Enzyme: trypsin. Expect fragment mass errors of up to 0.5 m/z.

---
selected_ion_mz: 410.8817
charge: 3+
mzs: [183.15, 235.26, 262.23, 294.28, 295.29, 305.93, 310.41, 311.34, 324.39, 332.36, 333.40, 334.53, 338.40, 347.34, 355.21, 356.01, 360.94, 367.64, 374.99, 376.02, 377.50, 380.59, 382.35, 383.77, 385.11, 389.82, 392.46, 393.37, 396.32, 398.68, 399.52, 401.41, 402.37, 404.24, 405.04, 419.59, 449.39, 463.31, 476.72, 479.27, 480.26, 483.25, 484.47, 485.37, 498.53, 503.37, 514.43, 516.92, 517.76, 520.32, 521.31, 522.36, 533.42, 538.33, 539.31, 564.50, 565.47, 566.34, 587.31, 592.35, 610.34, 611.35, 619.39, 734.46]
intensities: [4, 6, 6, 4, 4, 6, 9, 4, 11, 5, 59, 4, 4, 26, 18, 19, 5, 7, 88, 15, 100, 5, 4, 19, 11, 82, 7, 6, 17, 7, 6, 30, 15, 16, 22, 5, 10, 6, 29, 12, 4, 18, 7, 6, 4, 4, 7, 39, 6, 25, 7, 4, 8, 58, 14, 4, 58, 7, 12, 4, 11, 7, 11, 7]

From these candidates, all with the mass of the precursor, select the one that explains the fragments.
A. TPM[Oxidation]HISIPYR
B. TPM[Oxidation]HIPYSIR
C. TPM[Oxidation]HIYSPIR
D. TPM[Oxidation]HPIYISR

D. Compare the matched b and y ions: 6 for A, 6 for B, 6 for C and 8 for D.

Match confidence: very strong, 99%
Peak identities: 377.50 y9+++, 374.99 y6++, 565.47 y9++, 538.33 y4, 516.92 y8++, 347.34 b6++, 405.04 precursor-H2O+++, 483.25 b4, 539.31 y4 13C, 262.23 y2